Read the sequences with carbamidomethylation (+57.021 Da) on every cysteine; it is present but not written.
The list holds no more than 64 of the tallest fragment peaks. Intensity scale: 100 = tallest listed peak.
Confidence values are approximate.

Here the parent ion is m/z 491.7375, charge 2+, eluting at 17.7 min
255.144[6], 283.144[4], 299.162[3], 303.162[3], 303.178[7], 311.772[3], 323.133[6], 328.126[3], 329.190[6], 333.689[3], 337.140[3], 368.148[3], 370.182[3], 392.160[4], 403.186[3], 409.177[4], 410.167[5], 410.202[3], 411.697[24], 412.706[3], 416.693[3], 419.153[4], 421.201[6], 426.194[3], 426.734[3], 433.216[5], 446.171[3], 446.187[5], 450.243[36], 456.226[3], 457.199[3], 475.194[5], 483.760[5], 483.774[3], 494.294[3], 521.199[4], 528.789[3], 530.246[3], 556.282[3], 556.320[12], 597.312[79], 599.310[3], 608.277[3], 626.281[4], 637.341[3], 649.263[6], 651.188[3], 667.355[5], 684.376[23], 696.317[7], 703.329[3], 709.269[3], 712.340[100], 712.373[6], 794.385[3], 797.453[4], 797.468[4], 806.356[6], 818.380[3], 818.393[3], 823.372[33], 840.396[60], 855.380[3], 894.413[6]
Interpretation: AAQDFFQR
Reliability: 99%
Modified residues: none | Formula: C44H63N13O13 | Calculated monoisotopic mass: 981.4668 Da | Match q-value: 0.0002 | Residues whose order the peaks leave open: Q7-R8
Fragment annotation:
303.18 → y2
450.24 → y3
597.31 → y4
299.16 → y4++
712.34 → y5
840.40 → y6
456.23 → y7++
433.22 → y3-NH3
823.37 → y6-NH3
411.70 → y6-H2O++
894.41 → y7-NH3
410.17 → internal-DFF

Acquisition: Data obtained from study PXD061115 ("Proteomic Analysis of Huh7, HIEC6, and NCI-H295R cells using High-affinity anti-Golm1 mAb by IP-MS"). The sample was sourced from Homo sapiens. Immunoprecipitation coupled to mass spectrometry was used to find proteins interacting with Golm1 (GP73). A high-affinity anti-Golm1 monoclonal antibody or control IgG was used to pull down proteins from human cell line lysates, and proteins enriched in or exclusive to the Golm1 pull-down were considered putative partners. Experimental condition: strain: NCI-H295R; treatment: control IgG pull-down; extract: immunoprecipitation. Cleaved with trypsin. Measurements were performed with Bruker Daltonics timsTOF series as the instrument.